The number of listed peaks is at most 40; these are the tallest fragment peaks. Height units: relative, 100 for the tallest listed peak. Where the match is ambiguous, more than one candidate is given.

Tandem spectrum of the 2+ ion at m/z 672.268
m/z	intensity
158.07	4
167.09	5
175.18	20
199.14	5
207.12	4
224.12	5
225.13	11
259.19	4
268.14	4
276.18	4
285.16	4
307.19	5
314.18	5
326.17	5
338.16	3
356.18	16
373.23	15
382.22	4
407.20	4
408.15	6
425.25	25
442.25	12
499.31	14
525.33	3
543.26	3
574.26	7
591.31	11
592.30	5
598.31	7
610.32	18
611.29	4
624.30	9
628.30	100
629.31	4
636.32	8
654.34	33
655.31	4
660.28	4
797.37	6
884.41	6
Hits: {"HSHSHS[Phospho]PMSTR": "70%", "HSHS[Phospho]HSPMSTR": "25%"}
The site of the modification is ambiguous.
From protein: Transformer-2 protein homolog beta (Tra2b, P62996)
Protein's organism: Mus musculus
Measured neutral mass: 1342.521 Da
Peak labels (best match):
158.07	4	y1-NH3
167.09	5	unknown
175.18	20	y1
199.14	5	unknown
207.12	4	b2-H2O
224.12	5	unknown
225.13	11	b2
259.19	4	y2-NH3
268.14	4	unknown
276.18	4	y2
285.16	4	unknown
307.19	5	unknown
314.18	5	unknown
326.17	5	unknown
338.16	3	unknown
356.18	16	unknown
373.23	15	unknown
382.22	4	unknown
407.20	4	unknown
408.15	6	unknown
425.25	25	unknown
442.25	12	b8-H3PO4++
499.31	14	unknown
525.33	3	unknown
543.26	3	unknown
574.26	7	y5-NH3
591.31	11	y5
592.30	5	y5 13C
598.31	7	unknown
610.32	18	unknown
611.29	4	unknown
624.30	9	unknown
628.30	100	unknown
629.31	4	unknown
636.32	8	unknown
654.34	33	unknown
655.31	4	unknown
660.28	4	y6-H3PO4
797.37	6	y7-H3PO4
884.41	6	y8-H3PO4

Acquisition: Material from Mus musculus was analysed. Data acquired on Orbitrap Fusion Lumos. Expect fragment mass errors of up to 0.5 m/z.